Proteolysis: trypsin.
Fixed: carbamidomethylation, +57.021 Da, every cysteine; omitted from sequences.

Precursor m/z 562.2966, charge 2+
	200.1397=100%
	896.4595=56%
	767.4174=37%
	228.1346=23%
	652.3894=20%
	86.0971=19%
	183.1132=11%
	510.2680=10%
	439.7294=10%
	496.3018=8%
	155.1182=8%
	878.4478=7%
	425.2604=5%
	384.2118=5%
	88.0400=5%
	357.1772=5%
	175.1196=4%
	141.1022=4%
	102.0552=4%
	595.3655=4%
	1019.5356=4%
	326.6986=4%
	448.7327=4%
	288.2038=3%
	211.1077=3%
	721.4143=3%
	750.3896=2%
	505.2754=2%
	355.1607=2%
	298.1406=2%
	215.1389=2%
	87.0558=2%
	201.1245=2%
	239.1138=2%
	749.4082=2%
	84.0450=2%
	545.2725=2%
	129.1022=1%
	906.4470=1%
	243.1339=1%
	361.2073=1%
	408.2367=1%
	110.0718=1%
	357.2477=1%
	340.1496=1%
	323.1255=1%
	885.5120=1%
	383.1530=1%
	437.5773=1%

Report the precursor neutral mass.
First m/z − 1.00728, then × 2: 1122.579 Da.

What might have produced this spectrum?
NIEN(+0.98)GVAHIR
Match confidence: very strong

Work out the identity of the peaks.
84.05 imm. E-H2O | 86.10 imm. L/I | 87.06 a1 | 102.06 imm. E | 110.07 imm. H | 175.12 y1 | 200.14 a2 | 211.11 b2-NH3 | 215.14 internal-IE-CO | 228.13 b2 | 243.13 internal-IE | 288.20 y2 | 326.70 y6^2 | 340.15 b3-NH3 | 357.18 b3 | 384.21 y7^2 | 408.24 y3-NH3 | 425.26 y3 | 439.73 y8-H2O^2 | 448.73 y8^2 | 496.30 y4 | 505.28 y9^2 | 595.37 y5 | 652.39 y6 | 750.39 y7-NH3 | 767.42 y7 | 878.45 y8-H2O | 896.46 y8

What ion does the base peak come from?
m/z 200.1397: a2, the first 2 residues (NI), charge 1+, minus CO.

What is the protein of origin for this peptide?
Small ribosomal subunit protein uS11 (rpsK, P66356), residues 15 to 24.